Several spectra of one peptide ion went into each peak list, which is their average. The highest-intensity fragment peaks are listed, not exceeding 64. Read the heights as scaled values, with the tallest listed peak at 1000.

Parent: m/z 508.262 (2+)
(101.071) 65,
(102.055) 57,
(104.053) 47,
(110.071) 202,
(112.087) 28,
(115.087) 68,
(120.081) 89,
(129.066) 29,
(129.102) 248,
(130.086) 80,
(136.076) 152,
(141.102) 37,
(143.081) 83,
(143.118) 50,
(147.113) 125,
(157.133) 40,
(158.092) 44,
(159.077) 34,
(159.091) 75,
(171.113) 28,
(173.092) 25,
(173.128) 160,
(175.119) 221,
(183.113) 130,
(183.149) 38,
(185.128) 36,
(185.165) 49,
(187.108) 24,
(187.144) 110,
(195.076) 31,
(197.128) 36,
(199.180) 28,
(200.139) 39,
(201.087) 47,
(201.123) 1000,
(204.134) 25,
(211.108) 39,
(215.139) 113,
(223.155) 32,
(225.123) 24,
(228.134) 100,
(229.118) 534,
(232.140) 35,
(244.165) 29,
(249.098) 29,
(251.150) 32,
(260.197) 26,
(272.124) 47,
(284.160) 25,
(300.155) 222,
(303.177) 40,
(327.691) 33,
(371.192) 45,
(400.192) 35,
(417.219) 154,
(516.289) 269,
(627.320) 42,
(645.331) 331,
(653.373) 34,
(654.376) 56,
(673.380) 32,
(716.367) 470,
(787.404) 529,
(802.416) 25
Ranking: {"DLAAEVNAGR": "high, 99%"}
Elemental formula: C41H70N14O16; Backbone bonds with an ion: 8 of 9; From protein: Transcriptional regulatory protein ZraR (zraR, P14375); Protein positions: 284-293
Fragment matches: y1 +R 175.119 | y2 +G 232.140 | y3 +A 303.177 | y4 +N 417.219 | y5 +V 516.289 | y6 +E 645.331 | y7 +A 716.367 | y8 +A 787.404 | b2 +DL 229.118 | b3 +A 300.155 | b4 +A 371.192 | y1-NH3 158.092 | y4-NH3 400.192 | y6-H2O 627.320 | b2-H2O 211.108 | a2 201.123 | internal-AG-CO 101.071 | internal-AA-CO 115.087 | internal-AG 129.066 | internal-AA 143.081 | internal-LA-CO 157.133 | internal-AE-CO 173.092 | internal-LA 185.128 | internal-AE 201.087 | internal-AAE 272.124 | Imm-E 102.055 | Imm-R-NH3 112.087

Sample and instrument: The specimen is from Escherichia coli. The peptide ions were fragmented by HCD.